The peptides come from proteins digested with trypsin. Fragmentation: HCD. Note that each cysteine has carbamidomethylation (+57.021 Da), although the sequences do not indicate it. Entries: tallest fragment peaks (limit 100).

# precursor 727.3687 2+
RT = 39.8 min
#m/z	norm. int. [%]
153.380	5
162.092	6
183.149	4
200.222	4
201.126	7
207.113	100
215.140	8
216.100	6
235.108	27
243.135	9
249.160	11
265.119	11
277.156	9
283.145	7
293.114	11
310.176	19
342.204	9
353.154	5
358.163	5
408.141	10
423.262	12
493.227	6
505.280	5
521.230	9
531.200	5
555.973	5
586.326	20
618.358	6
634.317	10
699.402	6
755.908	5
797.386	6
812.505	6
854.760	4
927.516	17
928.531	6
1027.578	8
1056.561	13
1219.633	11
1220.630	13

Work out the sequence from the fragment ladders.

The precursor, m/z 727.3687 with charge state 2+, has neutral mass 1452.723 Da.

Series: y; read from: C-terminus; start: water plus a proton (19.018):
y2 310.176: +291.158 = tentatively K + Y, order unknown
y3 423.262: +113.086 = L/I
y4 586.326: +163.064 = Y
y5 699.402: +113.076 = L/I
y6 812.505: +113.103 = L/I
y7 927.516: +115.011 = D
y8 1056.561: +129.045 = E
y9 1219.633: +163.072 = Y
Between the last y ion and the whole peptide (MH+): 234.10 = tentatively A + Y, or F + S, or H + P, order unknown

Result: <234.10>YEDLLYL<291.158>, incomplete where a mass is shown. Leu and Ile weigh the same, so both are written L.

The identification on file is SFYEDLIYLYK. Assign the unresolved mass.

SF weighs 234.100, for the gap of 234.10.
YK weighs 291.158, for the gap of 291.158.
Its calculated mass is 1452.718 Da, and the precursor gives 1452.723.

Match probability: 0.99
Identified fragments: a2 (207.113), b2 (235.108), internal IY-CO (249.160), internal YE-CO (265.119), internal IY (277.156), internal YE (293.114), y2 (310.176), internal DLI (342.204), internal EDL (358.163), internal YED (408.141), y3 (423.262), y4 (586.326), y5 (699.402), y6 (812.505), y7 (927.516), y8 (1056.561), y9 (1219.633), y9 13C (1220.630)